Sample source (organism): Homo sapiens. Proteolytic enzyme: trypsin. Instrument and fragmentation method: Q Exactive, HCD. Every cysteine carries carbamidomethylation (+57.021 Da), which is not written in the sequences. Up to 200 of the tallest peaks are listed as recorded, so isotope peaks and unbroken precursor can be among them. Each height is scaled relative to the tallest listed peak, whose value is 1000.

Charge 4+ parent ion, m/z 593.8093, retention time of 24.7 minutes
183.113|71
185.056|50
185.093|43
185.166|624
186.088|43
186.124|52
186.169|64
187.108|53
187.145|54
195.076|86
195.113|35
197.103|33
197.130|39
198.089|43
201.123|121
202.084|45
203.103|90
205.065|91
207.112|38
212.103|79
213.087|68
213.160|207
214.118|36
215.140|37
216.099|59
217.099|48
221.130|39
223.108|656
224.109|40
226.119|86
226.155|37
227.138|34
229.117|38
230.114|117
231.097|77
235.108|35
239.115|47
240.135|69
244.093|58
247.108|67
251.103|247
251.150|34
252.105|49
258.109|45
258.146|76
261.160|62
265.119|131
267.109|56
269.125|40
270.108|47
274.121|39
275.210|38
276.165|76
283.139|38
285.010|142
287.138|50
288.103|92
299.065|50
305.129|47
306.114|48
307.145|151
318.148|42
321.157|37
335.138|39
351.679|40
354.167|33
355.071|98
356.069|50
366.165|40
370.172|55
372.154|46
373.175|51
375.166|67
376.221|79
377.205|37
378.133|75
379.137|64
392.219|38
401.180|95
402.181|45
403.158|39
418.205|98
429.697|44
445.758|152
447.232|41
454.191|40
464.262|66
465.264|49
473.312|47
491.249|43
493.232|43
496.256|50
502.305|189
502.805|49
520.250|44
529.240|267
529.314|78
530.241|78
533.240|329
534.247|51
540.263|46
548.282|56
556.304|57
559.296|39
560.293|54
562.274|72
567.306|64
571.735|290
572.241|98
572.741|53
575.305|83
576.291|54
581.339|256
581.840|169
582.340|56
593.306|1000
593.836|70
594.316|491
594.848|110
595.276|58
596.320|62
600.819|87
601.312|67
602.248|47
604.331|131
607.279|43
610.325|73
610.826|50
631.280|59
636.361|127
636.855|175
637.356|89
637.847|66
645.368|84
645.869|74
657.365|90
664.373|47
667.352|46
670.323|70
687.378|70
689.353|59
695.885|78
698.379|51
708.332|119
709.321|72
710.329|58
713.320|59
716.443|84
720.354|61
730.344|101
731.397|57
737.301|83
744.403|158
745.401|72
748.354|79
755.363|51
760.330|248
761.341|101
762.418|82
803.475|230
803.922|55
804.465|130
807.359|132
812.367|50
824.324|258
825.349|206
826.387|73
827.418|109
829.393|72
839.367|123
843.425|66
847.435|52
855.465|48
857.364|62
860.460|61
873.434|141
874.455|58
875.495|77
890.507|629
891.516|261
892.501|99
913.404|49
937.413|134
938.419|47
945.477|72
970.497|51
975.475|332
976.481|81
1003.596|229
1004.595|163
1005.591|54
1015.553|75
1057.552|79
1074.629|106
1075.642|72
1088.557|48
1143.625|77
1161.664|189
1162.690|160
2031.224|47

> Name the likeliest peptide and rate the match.
LVTEM(ox)GTYATQSALSSSRPTKK - 99%

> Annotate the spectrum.
185.166 is a2, 186.169 is a2 iso1, 213.160 is b2, 269.125 is internal-QSA-18, 275.210 is y2, 287.138 is internal-QSA, 288.103 is internal-M(ox)GT-18, 306.114 is internal-M(ox)GT, 378.133 is internal-TEM(ox), 418.205 is internal-SSSR, 445.758 is y8(2+), 464.262 is y13(3+), 473.312 is y4, 502.305 is y9(2+), 502.805 is y9(2+) iso1, 581.339 is y11(2+), 581.840 is y11(2+) iso1, 582.340 is y11(2+) iso2, 636.361 is y12-18(2+), 636.855 is y12-17(2+), 637.356 is y12-17(2+) iso1, 645.368 is y12(2+), 645.869 is y12(2+) iso1, 687.378 is y13-17(2+), 695.885 is y13(2+), 716.443 is y6, 730.344 is b7-18, 731.397 is y14(2+), 748.354 is b7, 803.475 is y7, 803.922 is y15-18(2+), 890.507 is y8, 891.516 is y8 iso1, 1003.596 is y9, 1004.595 is y9 iso1, 1005.591 is y9 iso2, 1074.629 is y10, 1075.642 is y10 iso1, 1161.664 is y11

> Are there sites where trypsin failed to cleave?
1 (after K21).

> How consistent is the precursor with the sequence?
The expected m/z is 593.8086, making the error +1.2 ppm.